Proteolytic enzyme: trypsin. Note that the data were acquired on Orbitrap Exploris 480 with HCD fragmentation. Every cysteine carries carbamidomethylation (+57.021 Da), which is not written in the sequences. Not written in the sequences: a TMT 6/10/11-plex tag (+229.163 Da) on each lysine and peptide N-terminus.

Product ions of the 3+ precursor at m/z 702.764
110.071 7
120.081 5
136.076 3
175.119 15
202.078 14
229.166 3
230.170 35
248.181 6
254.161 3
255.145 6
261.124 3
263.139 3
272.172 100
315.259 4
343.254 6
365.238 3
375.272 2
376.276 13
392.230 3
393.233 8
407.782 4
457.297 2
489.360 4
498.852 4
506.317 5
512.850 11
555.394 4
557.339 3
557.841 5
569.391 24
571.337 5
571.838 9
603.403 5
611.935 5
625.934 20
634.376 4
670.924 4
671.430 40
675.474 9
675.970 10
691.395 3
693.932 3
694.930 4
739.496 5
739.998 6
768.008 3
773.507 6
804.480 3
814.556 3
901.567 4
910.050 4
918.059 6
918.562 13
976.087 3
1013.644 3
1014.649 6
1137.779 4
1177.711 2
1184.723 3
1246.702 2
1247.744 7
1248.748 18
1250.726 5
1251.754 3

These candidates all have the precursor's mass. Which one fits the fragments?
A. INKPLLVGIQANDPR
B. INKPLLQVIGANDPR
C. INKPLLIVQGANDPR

Option C. b and y ions matched in the spectrum: 11 for A, 12 for B and 14 for C.

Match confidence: very strong
Labelled peaks:
* 175.119 = y1+
* 272.172 = y2+
* 343.254 = b1+
* 457.297 = b2+
* 814.556 = b3+
* 407.782 = b3++
* 512.850 = b5++
* 1137.779 = b6+
* 569.391 = b6++
* 625.934 = b7++
* 675.474 = b8++
* 739.496 = b9++
* 768.008 = b10++
* 918.059 = b13++
* 254.161 = y2-H2O+
* 255.145 = y2-NH3+
* 315.259 = a1+
* 230.170 = tag ion
* 675.970 = b8++ isotope
* 739.998 = b9++ isotope
* 918.562 = b13++ isotope